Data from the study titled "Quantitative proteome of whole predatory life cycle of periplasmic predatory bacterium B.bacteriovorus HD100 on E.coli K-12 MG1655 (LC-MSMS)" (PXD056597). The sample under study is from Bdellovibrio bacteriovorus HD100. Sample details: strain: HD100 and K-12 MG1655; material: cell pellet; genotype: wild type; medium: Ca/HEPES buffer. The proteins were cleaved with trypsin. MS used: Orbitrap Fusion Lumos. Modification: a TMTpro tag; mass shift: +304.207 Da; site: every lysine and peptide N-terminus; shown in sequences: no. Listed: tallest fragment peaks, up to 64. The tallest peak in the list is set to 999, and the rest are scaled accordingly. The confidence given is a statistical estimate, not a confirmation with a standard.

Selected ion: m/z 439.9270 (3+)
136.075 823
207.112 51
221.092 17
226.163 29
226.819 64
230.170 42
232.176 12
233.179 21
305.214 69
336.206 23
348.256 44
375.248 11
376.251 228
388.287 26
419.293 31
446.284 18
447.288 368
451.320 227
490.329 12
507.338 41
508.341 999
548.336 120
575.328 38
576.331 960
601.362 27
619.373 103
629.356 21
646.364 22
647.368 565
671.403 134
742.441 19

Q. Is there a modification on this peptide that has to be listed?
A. Negative.

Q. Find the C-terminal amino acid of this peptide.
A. Lysine [K].

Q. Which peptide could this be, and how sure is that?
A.
1. AAEAYGK [confident]

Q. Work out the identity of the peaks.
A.
136.075  imm Y
221.092  internal YG
226.163  y(1)++
305.214  intact tag
336.206  y(3)++
348.256  a(1)
376.251  b(1)
419.293  a(2)
447.288  b(2)
451.320  y(1)
490.329  y(2)-H2O
508.341  y(2)
548.336  a(3)
576.331  b(3)
619.373  a(4)
629.356  b(4)-H2O
647.368  b(4)
671.403  y(3)
742.441  y(4)

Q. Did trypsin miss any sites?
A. Missed sites: 0.

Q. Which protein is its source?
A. Uncharacterized protein (Bd0161, Q6MRC7), residues 275 to 281.

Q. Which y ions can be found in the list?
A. y1, y2, y3 and y4.